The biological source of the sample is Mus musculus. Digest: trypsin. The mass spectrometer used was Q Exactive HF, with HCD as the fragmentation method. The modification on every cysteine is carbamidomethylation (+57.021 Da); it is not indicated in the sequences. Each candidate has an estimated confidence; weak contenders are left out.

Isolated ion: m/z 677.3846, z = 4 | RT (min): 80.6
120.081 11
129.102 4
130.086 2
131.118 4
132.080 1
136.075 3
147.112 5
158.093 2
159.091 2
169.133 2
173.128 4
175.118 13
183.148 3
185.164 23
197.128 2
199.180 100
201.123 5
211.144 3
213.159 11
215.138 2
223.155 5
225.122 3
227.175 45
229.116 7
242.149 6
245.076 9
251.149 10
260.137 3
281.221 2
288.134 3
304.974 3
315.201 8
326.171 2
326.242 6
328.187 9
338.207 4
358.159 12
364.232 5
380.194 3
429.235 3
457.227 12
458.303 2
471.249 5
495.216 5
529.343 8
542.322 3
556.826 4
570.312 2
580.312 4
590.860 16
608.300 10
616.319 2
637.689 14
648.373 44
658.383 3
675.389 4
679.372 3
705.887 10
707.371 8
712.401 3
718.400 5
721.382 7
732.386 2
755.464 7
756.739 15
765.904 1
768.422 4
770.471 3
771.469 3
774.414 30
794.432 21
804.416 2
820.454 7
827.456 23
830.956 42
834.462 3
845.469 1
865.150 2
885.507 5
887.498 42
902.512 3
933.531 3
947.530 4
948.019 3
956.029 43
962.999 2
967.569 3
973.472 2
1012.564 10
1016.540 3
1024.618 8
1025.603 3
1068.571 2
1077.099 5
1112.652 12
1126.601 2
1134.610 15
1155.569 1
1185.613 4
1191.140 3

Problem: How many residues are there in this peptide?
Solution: 24 amino acid residues.

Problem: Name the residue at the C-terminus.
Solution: That is arginine (R).

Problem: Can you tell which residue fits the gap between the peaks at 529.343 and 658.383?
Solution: Gap: 129.040 | Match: glutamate (E) | Residue mass: 129.043

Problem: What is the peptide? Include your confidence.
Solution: LIVLDEIHLLHDDRGPVLEALVAR
Confidence: 99%
Other possibilities: none

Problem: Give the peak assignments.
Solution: 158.09 y1-NH3, 169.13 PV-CO internal, 175.12 y1, 185.16 IV-CO internal, 197.13 PV internal, 199.18 a2, 201.12 LD-CO internal, 213.16 IV internal, 223.16 IH-CO internal, 227.18 b2, 229.12 LD internal, 245.08 DE internal, 251.15 IH internal, 326.24 b3, 328.19 VLD internal, 358.16 LDE internal, 364.23 IHL internal, 380.19 EIH internal, 457.23 VLDE internal, 458.30 y4, 495.22 DEIH internal, 529.34 y5, 590.86 y11++, 637.69 y17+++, 648.37 y12++, 658.38 y6, 675.39 y18+++, 705.89 y13++, 718.40 y19+++, 756.74 y20+++, 765.90 y14-NH3++, 771.47 y7, 774.41 y14++, 794.43 y21+++, 827.46 y22+++, 830.96 y15++, 865.15 y23+++, 887.50 y16++, 933.53 b8, 956.03 y17++, 1012.56 y18++, 1024.62 y10, 1068.57 y19-NH3++, 1077.10 y19++, 1134.61 y20++, 1191.14 y21++